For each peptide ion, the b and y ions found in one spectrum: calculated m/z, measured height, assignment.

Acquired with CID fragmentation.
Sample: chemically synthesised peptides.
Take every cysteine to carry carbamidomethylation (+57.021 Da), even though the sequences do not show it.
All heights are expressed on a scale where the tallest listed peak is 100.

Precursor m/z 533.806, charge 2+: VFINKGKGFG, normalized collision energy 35
mz=223.11, intensity=5, annotation=y2
mz=233.13, intensity=3, annotation=y5++
mz=247.14, intensity=61, annotation=b2
mz=280.13, intensity=5, annotation=y3
mz=297.17, intensity=1, annotation=y6++
mz=354.20, intensity=10, annotation=y7++
mz=360.23, intensity=10, annotation=b3
mz=394.24, intensity=3, annotation=b7++
mz=408.22, intensity=4, annotation=y4
mz=410.74, intensity=90, annotation=y8++
mz=422.76, intensity=5, annotation=b8++
mz=465.25, intensity=41, annotation=y5
mz=474.27, intensity=11, annotation=b4
mz=484.27, intensity=100, annotation=y9++
mz=496.29, intensity=17, annotation=b9++
mz=593.34, intensity=20, annotation=y6
mz=602.37, intensity=5, annotation=b5
mz=659.39, intensity=3, annotation=b6
mz=707.38, intensity=73, annotation=y7
mz=787.48, intensity=23, annotation=b7
mz=820.47, intensity=98, annotation=y8
mz=844.50, intensity=5, annotation=b8
mz=967.54, intensity=4, annotation=y9

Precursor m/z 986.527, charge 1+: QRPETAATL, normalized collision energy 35
mz=285.17, intensity=13, annotation=b2
mz=382.22, intensity=3, annotation=b3
mz=476.27, intensity=6, annotation=y5
mz=511.26, intensity=74, annotation=b4
mz=605.31, intensity=12, annotation=y6
mz=612.31, intensity=20, annotation=b5
mz=683.35, intensity=20, annotation=b6
mz=702.37, intensity=72, annotation=y7
mz=754.38, intensity=43, annotation=b7
mz=855.43, intensity=100, annotation=b8
mz=858.47, intensity=12, annotation=y8

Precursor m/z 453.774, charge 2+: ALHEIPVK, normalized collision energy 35
mz=147.11, intensity=3, annotation=y1
mz=185.13, intensity=2, annotation=b2
mz=322.19, intensity=8, annotation=b3
mz=331.19, intensity=1, annotation=b6++
mz=343.23, intensity=9, annotation=y3
mz=361.71, intensity=100, annotation=y6++
mz=380.72, intensity=2, annotation=b7++
mz=418.26, intensity=7, annotation=y7++
mz=564.31, intensity=8, annotation=b5
mz=585.36, intensity=13, annotation=y5
mz=722.42, intensity=11, annotation=y6
mz=760.44, intensity=6, annotation=b7

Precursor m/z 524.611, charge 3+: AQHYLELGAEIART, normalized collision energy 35
mz=276.17, intensity=10, annotation=y2
mz=295.17, intensity=4, annotation=y5++
mz=330.69, intensity=6, annotation=y6++
mz=347.20, intensity=46, annotation=y3
mz=359.20, intensity=7, annotation=y7++
mz=371.68, intensity=5, annotation=b6++
mz=415.74, intensity=8, annotation=y8++
mz=428.22, intensity=26, annotation=b7++
mz=456.73, intensity=16, annotation=b8++
mz=460.29, intensity=49, annotation=y4
mz=480.26, intensity=5, annotation=y9++
mz=492.25, intensity=38, annotation=b9++
mz=500.23, intensity=8, annotation=b4
mz=556.77, intensity=89, annotation=b10++
mz=589.33, intensity=32, annotation=y5
mz=613.31, intensity=64, annotation=b5
mz=618.34, intensity=1, annotation=y11++
mz=648.83, intensity=26, annotation=b12++
mz=660.37, intensity=11, annotation=y6
mz=686.86, intensity=2, annotation=y12++
mz=717.39, intensity=16, annotation=y7
mz=726.88, intensity=100, annotation=b13++
mz=742.35, intensity=9, annotation=b6
mz=830.47, intensity=3, annotation=y8
mz=855.44, intensity=10, annotation=b7
mz=912.46, intensity=6, annotation=b8
mz=983.49, intensity=6, annotation=b9
mz=1112.54, intensity=5, annotation=b10

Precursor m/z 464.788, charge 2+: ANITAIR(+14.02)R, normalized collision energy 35
mz=175.12, intensity=85, annotation=y1
mz=186.09, intensity=93, annotation=b2
mz=265.18, intensity=8, annotation=y4++
mz=299.17, intensity=20, annotation=b3
mz=315.71, intensity=29, annotation=y5++
mz=345.24, intensity=13, annotation=y2
mz=372.25, intensity=55, annotation=y6++
mz=377.73, intensity=2, annotation=b7++
mz=400.22, intensity=19, annotation=b4
mz=429.27, intensity=50, annotation=y7++
mz=458.32, intensity=18, annotation=y3
mz=471.26, intensity=11, annotation=b5
mz=529.36, intensity=25, annotation=y4
mz=584.34, intensity=13, annotation=b6
mz=630.40, intensity=41, annotation=y5
mz=743.49, intensity=7, annotation=y6
mz=754.46, intensity=100, annotation=b7

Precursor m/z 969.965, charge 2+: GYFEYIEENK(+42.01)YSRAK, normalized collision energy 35
mz=368.16, intensity=7, annotation=b3
mz=374.25, intensity=4, annotation=y3
mz=461.28, intensity=14, annotation=y4
mz=497.20, intensity=11, annotation=b4
mz=519.27, intensity=2, annotation=y8++
mz=583.79, intensity=3, annotation=y9++
mz=624.35, intensity=25, annotation=y5
mz=640.34, intensity=4, annotation=y10++
mz=660.27, intensity=14, annotation=b5
mz=721.87, intensity=36, annotation=y11++
mz=739.83, intensity=1, annotation=b11++
mz=773.35, intensity=11, annotation=b6
mz=786.39, intensity=21, annotation=y12++
mz=794.45, intensity=17, annotation=y6
mz=859.92, intensity=43, annotation=y13++
mz=861.39, intensity=6, annotation=b13++
mz=896.91, intensity=1, annotation=b14++
mz=902.39, intensity=7, annotation=b7
mz=908.49, intensity=51, annotation=y7
mz=941.45, intensity=4, annotation=y14++
mz=1031.44, intensity=5, annotation=b8
mz=1037.54, intensity=54, annotation=y8
mz=1145.48, intensity=2, annotation=b9
mz=1166.58, intensity=100, annotation=y9
mz=1279.66, intensity=55, annotation=y10
mz=1315.58, intensity=11, annotation=b10
mz=1442.73, intensity=24, annotation=y11
mz=1478.65, intensity=4, annotation=b11
mz=1571.77, intensity=7, annotation=y12
mz=1718.84, intensity=1, annotation=y13
mz=1721.78, intensity=6, annotation=b13
mz=1792.82, intensity=4, annotation=b14

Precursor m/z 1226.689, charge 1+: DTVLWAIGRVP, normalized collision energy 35
mz=612.38, intensity=1, annotation=y6
mz=615.31, intensity=2, annotation=b5
mz=686.35, intensity=5, annotation=b6
mz=798.46, intensity=2, annotation=y7
mz=799.43, intensity=3, annotation=b7
mz=856.46, intensity=1, annotation=b8
mz=911.55, intensity=2, annotation=y8
mz=1010.61, intensity=2, annotation=y9
mz=1012.56, intensity=36, annotation=b9
mz=1111.63, intensity=100, annotation=b10

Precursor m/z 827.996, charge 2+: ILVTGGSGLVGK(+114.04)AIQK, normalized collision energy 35
mz=275.17, intensity=4, annotation=y2
mz=326.24, intensity=5, annotation=b3
mz=388.26, intensity=11, annotation=y3
mz=427.29, intensity=7, annotation=b4
mz=459.29, intensity=28, annotation=y4
mz=484.31, intensity=6, annotation=b5
mz=485.81, intensity=2, annotation=y8++
mz=514.32, intensity=2, annotation=y9++
mz=541.33, intensity=3, annotation=b6
mz=557.83, intensity=1, annotation=y10++
mz=586.34, intensity=4, annotation=y11++
mz=598.85, intensity=3, annotation=b12++
mz=614.85, intensity=7, annotation=y12++
mz=628.37, intensity=4, annotation=b7
mz=665.38, intensity=53, annotation=y13++
mz=685.39, intensity=9, annotation=b8
mz=690.91, intensity=2, annotation=b14++
mz=701.43, intensity=16, annotation=y5
mz=714.91, intensity=46, annotation=y14++
mz=754.94, intensity=8, annotation=b15++
mz=758.45, intensity=100, annotation=y6
mz=771.45, intensity=34, annotation=y15++
mz=798.47, intensity=21, annotation=b9
mz=857.52, intensity=53, annotation=y7
mz=897.54, intensity=28, annotation=b10
mz=954.56, intensity=7, annotation=b11
mz=970.60, intensity=13, annotation=y8
mz=1027.63, intensity=32, annotation=y9
mz=1114.66, intensity=14, annotation=y10
mz=1171.68, intensity=23, annotation=y11
mz=1196.70, intensity=19, annotation=b12
mz=1228.70, intensity=32, annotation=y12
mz=1267.74, intensity=10, annotation=b13
mz=1329.75, intensity=27, annotation=y13
mz=1380.82, intensity=15, annotation=b14
mz=1428.82, intensity=7, annotation=y14
mz=1508.88, intensity=8, annotation=b15

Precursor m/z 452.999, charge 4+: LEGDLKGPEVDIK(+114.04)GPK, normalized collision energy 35
mz=147.11, intensity=1, annotation=y1
mz=243.13, intensity=5, annotation=b2
mz=244.17, intensity=6, annotation=y2
mz=272.17, intensity=3, annotation=y4++
mz=300.16, intensity=6, annotation=b3
mz=301.19, intensity=34, annotation=y3
mz=328.71, intensity=16, annotation=y5++
mz=357.20, intensity=1, annotation=b7++
mz=366.20, intensity=1, annotation=y9+++
mz=386.22, intensity=10, annotation=y6++
mz=415.18, intensity=13, annotation=b4
mz=427.91, intensity=3, annotation=y11+++
mz=435.76, intensity=58, annotation=y7++
mz=465.60, intensity=18, annotation=y12+++
mz=470.24, intensity=30, annotation=b9++
mz=503.60, intensity=12, annotation=b13+++
mz=519.78, intensity=8, annotation=b10++
mz=522.61, intensity=7, annotation=b14+++
mz=528.27, intensity=100, annotation=b5
mz=543.32, intensity=27, annotation=y4
mz=548.80, intensity=2, annotation=y9++
mz=554.96, intensity=2, annotation=b15+++
mz=565.97, intensity=51, annotation=y15+++
mz=577.31, intensity=43, annotation=y10++
mz=633.83, intensity=7, annotation=b12++
mz=641.36, intensity=9, annotation=y11++
mz=656.36, intensity=8, annotation=b6
mz=697.90, intensity=4, annotation=y12++
mz=771.44, intensity=5, annotation=y6
mz=783.41, intensity=1, annotation=b14++
mz=810.44, intensity=1, annotation=b8
mz=939.48, intensity=1, annotation=b9
mz=1153.62, intensity=2, annotation=y10

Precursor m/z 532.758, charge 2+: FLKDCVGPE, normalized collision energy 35
mz=245.11, intensity=35, annotation=y2
mz=261.16, intensity=22, annotation=b2
mz=302.13, intensity=45, annotation=y3
mz=389.25, intensity=5, annotation=b3
mz=401.20, intensity=8, annotation=y4
mz=402.68, intensity=3, annotation=y7++
mz=459.23, intensity=7, annotation=b8++
mz=504.28, intensity=6, annotation=b4
mz=561.23, intensity=5, annotation=y5
mz=664.31, intensity=6, annotation=b5
mz=676.26, intensity=12, annotation=y6
mz=763.38, intensity=63, annotation=b6
mz=804.36, intensity=100, annotation=y7
mz=820.40, intensity=42, annotation=b7
mz=917.45, intensity=4, annotation=b8

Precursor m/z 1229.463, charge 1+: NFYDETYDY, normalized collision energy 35
mz=425.18, intensity=12, annotation=b3
mz=460.17, intensity=2, annotation=y3
mz=540.21, intensity=10, annotation=b4
mz=561.22, intensity=4, annotation=y4
mz=669.25, intensity=26, annotation=b5
mz=690.26, intensity=6, annotation=y5
mz=770.30, intensity=48, annotation=b6
mz=805.29, intensity=8, annotation=y6
mz=933.36, intensity=62, annotation=b7
mz=968.35, intensity=21, annotation=y7
mz=1048.39, intensity=100, annotation=b8
mz=1115.42, intensity=4, annotation=y8